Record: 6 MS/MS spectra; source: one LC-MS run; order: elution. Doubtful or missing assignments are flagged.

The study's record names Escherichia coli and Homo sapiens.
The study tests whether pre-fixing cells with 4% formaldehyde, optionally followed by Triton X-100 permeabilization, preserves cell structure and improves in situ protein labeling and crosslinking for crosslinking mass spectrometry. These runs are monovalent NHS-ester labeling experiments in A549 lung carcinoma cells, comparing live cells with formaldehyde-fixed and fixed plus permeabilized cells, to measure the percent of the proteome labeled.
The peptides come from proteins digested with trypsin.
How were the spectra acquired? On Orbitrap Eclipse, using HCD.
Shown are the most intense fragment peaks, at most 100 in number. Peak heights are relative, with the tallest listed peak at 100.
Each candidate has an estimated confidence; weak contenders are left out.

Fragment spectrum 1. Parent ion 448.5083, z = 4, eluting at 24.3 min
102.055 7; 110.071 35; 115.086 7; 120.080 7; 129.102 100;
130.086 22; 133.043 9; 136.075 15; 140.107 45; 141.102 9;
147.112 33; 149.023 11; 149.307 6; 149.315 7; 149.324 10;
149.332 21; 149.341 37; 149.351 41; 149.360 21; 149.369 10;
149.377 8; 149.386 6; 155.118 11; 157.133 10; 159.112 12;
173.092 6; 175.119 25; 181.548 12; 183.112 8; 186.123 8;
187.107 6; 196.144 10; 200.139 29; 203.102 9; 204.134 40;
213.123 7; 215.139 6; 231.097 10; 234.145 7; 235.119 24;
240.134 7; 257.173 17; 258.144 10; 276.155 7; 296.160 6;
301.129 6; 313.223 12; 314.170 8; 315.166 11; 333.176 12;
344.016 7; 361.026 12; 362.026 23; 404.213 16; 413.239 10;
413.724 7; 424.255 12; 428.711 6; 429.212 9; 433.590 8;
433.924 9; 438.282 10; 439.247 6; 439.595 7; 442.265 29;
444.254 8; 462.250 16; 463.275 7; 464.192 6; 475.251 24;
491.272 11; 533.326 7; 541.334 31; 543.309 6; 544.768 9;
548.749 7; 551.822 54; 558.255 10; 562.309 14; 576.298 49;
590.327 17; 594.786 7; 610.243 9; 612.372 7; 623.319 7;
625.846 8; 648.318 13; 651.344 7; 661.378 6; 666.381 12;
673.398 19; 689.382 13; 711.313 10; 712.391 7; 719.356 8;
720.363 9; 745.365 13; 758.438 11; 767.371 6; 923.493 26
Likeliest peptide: K(+56.03)KEVAGAKPHITAAEGK, probability 75%; alternatively KK(+56.03)EVAGAKPHITAAEGK, probability 15%
Protein: MICOS complex subunit MIC60 (IMMT, Q16891) | Location: 314-330 | Species: Homo sapiens
Peak labels under the best match: y1 147.11 | y2 204.13 | y3 333.18 | y4 404.21 | y5 475.25 | y6 576.30 | y7 689.38 | y8++ 413.72 | y8+++ 276.16 | y9 923.49 | y9++ 462.25 | y12++ 590.33 | y13++ 625.85 | b2 313.22 | b3 442.27 | b4 541.33 | b5 612.37 | b10++ 551.82 | b12+++ 439.60 | b13+++ 463.28 | y1-H2O 129.10 | y1-NH3 130.09 | y2-H2O 186.12 | y2-NH3 187.11 | y3-H2O 315.17 | y14-H2O++ 666.38 | b3-H2O 424.26 | b3-NH3++ 213.12 | b10-NH3++ 543.31 | a1 157.13 | prec-NH3++++ 444.25 | Imm-E 102.06 | Imm-H 110.07

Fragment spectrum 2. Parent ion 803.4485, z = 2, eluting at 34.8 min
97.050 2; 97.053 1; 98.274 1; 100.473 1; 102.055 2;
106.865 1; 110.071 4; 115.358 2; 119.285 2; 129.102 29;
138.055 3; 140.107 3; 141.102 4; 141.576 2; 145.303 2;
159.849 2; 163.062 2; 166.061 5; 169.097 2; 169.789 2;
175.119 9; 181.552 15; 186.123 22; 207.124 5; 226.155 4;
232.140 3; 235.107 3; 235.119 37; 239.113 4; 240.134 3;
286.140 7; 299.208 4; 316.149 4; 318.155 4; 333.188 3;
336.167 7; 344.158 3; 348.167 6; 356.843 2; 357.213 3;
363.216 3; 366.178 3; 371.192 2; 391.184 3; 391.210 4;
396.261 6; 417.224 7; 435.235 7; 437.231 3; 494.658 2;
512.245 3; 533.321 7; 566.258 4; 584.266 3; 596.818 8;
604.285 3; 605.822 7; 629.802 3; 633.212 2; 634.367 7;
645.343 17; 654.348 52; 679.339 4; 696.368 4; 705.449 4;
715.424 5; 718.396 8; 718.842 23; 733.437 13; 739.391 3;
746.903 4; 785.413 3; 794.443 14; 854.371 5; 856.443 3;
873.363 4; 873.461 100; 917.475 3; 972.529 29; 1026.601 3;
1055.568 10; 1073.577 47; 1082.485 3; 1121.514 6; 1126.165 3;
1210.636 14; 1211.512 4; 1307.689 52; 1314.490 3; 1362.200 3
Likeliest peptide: IGKPHTVPC(+57.02)K(+56.03)VTGR, probability 85%
Molecular formula: C70H120N22O19S | Matched intensity: 69% | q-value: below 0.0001 | Protein: Small ribosomal subunit protein uS5 (RPS2, P15880) | Location: 174-187 | Species: Homo sapiens | Residues whose order the peaks leave open: P8-V11
Peak labels: y1 175.12 | y2 232.14 | y3 333.19 | y7 873.46 | y7++ 437.23 | y8 972.53 | y9 1073.58 | y10 1210.64 | y10++ 605.82 | y11 1307.69 | y11++ 654.35 | y12++ 718.40 | y13++ 746.90 | b3 299.21 | b4 396.26 | b5 533.32 | b6 634.37 | b7 733.44 | y7-NH3 856.44 | y9-H2O 1055.57 | y10-H2O++ 596.82 | y11-H2O++ 645.34 | b7-H2O 715.42 | prec-H2O++ 794.44 | internal GK 186.12 | internal PH-CO 207.12 | internal KP 226.16 | internal PH 235.12 | internal HT 239.11 | internal PHT-H2O 318.16 | internal PHT 336.17 | internal KPH 363.22 | internal PHTV 435.24 | Imm-H 110.07

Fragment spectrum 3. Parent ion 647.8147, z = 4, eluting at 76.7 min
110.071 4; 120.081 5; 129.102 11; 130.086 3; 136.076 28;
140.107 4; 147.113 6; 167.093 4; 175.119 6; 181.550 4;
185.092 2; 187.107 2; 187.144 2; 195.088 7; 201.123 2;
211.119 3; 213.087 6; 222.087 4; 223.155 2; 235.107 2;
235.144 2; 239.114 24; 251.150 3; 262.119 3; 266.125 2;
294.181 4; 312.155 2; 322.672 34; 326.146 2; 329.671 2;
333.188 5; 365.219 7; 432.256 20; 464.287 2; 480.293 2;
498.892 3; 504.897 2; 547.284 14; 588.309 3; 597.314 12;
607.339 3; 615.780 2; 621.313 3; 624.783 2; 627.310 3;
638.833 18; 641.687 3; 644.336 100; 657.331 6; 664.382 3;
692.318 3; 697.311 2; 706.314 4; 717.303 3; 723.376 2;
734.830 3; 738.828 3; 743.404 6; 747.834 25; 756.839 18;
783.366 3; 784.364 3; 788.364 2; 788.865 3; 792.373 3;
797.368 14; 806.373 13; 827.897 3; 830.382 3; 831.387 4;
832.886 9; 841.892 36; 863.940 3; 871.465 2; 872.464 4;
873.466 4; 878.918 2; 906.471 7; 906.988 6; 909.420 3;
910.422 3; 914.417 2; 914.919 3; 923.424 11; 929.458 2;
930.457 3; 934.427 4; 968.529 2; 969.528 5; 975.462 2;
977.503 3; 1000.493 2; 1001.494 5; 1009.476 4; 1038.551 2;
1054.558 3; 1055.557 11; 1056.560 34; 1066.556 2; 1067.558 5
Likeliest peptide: KTHIQDN(+0.98)HDGTYTVAYVPDVTGR, probability 95%
Molecular formula: C112H170N32O39 | Matched intensity: 61% | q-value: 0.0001 | Protein: Filamin-A (FLNA, P21333) | Location: 1593-1615 | Species: Homo sapiens | Residues whose order the peaks leave open: K1-I4, Q5-D6, N7-H8, D9-T11, T21-G22
Peak labels: y1 175.12 | y3 333.19 | y4 432.26 | y5 547.28 | y6 644.34 | y6++ 322.67 | y7 743.40 | y8 906.47 | y9 977.50 | b4 480.29 | b6 723.38 | b8 975.46 | b11++ 624.78 | b12++ 706.31 | b13++ 756.84 | b13+++ 504.90 | b14++ 806.37 | b15++ 841.89 | b16++ 923.42 | y6-NH3 627.31 | b11-H2O++ 615.78 | b12-H2O++ 697.31 | b13-H2O++ 747.83 | b14-H2O++ 797.37 | b15-H2O++ 832.89 | b16-H2O++ 914.42 | b16-NH3++ 914.92 | internal PD-CO 185.09 | internal TV 201.12 | internal TH-CO 211.12 | internal PD 213.09 | internal HI-CO 223.16 | internal AY 235.11 | internal TH 239.11 | internal HI 251.15 | internal VPD 312.16 | Imm-H 110.07 | Imm-Y 136.08

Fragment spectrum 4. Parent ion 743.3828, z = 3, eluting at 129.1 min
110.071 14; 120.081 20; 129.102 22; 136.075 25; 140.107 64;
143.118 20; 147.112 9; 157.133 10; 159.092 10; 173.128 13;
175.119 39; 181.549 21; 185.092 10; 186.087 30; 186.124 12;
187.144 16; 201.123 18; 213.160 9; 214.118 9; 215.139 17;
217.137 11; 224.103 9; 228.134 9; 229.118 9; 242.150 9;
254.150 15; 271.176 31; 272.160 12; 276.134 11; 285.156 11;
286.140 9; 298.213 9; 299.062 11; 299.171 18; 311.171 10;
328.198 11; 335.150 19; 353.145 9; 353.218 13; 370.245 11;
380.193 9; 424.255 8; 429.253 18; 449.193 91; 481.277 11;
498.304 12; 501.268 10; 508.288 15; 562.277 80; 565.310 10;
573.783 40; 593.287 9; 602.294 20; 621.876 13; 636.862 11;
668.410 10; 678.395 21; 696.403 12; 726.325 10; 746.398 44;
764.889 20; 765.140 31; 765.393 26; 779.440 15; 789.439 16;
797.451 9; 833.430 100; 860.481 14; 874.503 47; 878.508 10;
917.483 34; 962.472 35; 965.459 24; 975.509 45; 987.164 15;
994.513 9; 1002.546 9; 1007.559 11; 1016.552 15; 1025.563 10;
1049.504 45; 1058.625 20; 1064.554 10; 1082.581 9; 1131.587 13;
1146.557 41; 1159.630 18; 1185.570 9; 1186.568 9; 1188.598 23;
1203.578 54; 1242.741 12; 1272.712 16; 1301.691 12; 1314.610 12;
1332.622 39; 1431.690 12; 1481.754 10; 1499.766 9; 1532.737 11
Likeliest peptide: GAGIGGLGITVEGPSESK(+56.03)INC(+57.02)R, probability 90%
Molecular formula: C93H158N28O33S | Matched intensity: 55% | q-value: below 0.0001 | Protein: Filamin-B (FLNB, O75369) | Location: 1355-1376 | Species: Homo sapiens | Residues whose order the peaks leave open: G1-G3, G5-I9
Peak labels: y1 175.12 | y2 335.15 | y3 449.19 | y4 562.28 | y5 746.40 | y6 833.43 | y7 962.47 | y8 1049.50 | y9 1146.56 | y9++ 573.78 | y10 1203.58 | y10++ 602.29 | y11 1332.62 | y12 1431.69 | y13 1532.74 | b3 186.09 | b4 299.17 | b9 696.40 | b10 797.45 | b12 1025.56 | b13 1082.58 | y10-H2O 1185.57 | y10-H2O++ 593.29 | y11-H2O 1314.61 | b7-H2O 508.29 | b8-H2O 565.31 | b9-H2O 678.40 | b10-H2O 779.44 | b11-H2O 878.51 | b12-H2O 1007.56 | a4 271.18 | a9 668.41 | internal TV-CO 173.13 | internal PS 185.09 | internal IT-CO 187.14 | internal TV 201.12 | internal IT 215.14 | internal IN 228.13 | internal VE 229.12 | internal AGI 242.15 | internal SK(+56.03)-H2O 254.15 | internal SK(+56.03) 272.16 | internal GIGG 285.16 | internal VEG 286.14 | internal K(+56.03)I 298.21 | y10-H2O isotope 1186.57

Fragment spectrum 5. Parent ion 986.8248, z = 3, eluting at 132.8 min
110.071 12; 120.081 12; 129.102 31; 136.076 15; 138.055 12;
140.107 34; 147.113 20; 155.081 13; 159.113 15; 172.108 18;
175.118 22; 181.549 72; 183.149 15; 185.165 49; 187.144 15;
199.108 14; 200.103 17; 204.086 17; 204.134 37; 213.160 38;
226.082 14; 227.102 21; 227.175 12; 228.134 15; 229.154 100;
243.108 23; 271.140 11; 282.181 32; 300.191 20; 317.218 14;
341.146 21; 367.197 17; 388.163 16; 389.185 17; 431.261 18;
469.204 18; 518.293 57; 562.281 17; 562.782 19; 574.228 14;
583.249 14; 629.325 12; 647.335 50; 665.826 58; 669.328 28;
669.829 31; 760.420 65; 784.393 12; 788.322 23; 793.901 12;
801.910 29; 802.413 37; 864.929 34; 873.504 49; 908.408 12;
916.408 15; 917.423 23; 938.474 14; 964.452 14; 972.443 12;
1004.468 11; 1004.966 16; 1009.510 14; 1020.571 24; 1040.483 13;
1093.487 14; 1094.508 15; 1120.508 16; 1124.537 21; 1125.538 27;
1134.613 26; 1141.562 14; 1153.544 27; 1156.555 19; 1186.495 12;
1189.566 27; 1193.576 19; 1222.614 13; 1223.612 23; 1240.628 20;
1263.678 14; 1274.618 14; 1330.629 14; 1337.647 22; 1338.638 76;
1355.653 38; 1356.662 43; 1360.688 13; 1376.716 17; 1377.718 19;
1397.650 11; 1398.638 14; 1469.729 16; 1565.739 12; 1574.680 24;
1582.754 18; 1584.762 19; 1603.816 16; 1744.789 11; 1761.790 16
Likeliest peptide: QAALK(+57.02)SHYADVDPENQNFLLESNLGK, probability 50%; alternatively QAALKSH(+57.02)YADVDPENQNFLLESNLGK, probability 15%
Peak labels under the best match: y1 147.11 | y2 204.13 | y3 317.22 | y3++ 159.11 | y4 431.26 | y5 518.29 | y6 647.34 | y7 760.42 | y8 873.50 | y9 1020.57 | y10 1134.61 | y12 1376.72 | y14++ 801.91 | b2 200.10 | b3 271.14 | b12 1356.66 | b14 1582.75 | y1-H2O 129.10 | y3-NH3 300.19 | y6-H2O 629.33 | b4-NH3 367.20 | b10-H2O 1124.54 | b10-NH3 1125.54 | b10-H2O++ 562.78 | b11-H2O 1223.61 | b12-H2O 1338.64 | b12-H2O++ 669.83 | a2 172.11 | internal PEN 341.15 | internal SHY 388.16 | internal PENQ 469.20 | internal PENQN 583.25 | Imm-H 110.07 | Imm-F 120.08 | Imm-Y 136.08 | y14++ isotope 802.41 | y12 isotope 1377.72

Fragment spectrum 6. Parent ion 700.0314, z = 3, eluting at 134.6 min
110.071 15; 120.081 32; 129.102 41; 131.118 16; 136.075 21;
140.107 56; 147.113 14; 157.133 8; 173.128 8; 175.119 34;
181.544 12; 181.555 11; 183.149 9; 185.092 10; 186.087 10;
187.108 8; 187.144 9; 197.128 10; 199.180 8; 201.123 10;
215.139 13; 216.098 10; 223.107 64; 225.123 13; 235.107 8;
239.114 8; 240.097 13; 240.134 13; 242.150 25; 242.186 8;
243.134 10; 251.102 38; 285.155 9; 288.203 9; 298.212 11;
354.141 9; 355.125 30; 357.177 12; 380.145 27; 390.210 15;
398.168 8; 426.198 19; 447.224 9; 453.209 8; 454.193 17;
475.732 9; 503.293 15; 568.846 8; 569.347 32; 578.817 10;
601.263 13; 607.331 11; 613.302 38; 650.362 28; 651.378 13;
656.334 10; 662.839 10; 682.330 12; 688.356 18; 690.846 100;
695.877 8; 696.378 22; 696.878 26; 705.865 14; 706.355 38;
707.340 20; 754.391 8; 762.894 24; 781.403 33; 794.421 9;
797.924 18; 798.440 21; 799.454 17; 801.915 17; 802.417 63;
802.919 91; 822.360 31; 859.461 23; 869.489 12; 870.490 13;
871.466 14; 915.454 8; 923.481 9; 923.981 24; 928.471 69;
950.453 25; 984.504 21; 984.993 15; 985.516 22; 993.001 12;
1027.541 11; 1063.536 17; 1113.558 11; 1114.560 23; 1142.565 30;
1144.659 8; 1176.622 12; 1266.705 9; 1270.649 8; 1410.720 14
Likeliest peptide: LQDFK(+56.03)SFLLKDSETSQR, probability 90%
Molecular formula: C93H148N24O31 | Matched intensity: 18% | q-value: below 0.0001 | Protein: Serine hydroxymethyltransferase, mitochondrial (SHMT2, P34897) | Location: 465-481 | Species: Homo sapiens | Residues whose order the peaks leave open: S6-F7, S12-T14, S15-Q16
Peak labels: y1 175.12 | y3 390.21 | y7 822.36 | y8 950.45 | y8++ 475.73 | y9 1063.54 | y10 1176.62 | y12 1410.72 | y12++ 705.87 | y13++ 797.92 | y14++ 871.47 | y16++ 993.00 | b2 242.15 | b3 357.18 | b11++ 696.38 | b2-NH3 225.12 | Imm-F 120.08 | b11++ isotope 696.88